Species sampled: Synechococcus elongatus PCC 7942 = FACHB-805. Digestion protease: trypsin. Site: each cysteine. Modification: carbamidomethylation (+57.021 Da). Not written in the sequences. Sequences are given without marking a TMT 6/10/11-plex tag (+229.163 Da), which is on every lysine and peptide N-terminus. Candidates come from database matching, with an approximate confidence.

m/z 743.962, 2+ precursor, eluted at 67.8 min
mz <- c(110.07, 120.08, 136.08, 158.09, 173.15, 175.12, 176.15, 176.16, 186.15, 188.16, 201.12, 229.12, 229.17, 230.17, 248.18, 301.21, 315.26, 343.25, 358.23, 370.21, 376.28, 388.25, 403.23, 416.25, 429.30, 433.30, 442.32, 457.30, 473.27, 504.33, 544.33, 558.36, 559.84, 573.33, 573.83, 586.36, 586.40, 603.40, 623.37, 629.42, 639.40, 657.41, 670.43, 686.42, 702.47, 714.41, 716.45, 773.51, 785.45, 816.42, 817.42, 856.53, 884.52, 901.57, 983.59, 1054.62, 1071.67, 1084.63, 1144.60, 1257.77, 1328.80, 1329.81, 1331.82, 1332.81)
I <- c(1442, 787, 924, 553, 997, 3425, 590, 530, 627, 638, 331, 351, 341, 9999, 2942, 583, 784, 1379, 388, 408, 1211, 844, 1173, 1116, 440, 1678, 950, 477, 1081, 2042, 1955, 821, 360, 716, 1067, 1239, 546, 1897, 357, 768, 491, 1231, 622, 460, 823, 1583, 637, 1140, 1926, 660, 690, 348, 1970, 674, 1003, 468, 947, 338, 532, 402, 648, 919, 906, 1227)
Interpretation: WGLQAVVAGK
Confidence: very high, 99%
Modified residues: only the fixed ones
Matched intensity: 49%
Protein match: Phosphoribosylformylglycinamidine synthase subunit PurL (purL, Q55041)
Taxon: Synechococcus elongatus
Residues whose order the peaks leave open: none
Peak assignments:
cleaved tag	230.17
GLQA internal	370.21
y1	376.28
a1	388.25
b1	416.25
y2	433.30
b2	473.27
y3	504.33
a3	558.36
b3	586.36
y4	603.40
a4	686.42
y5	702.47
b4	714.41
y6	773.51
b5	785.45
a6	856.53
b6	884.52
y7	901.57
b7	983.59
b8	1054.62
y9	1071.67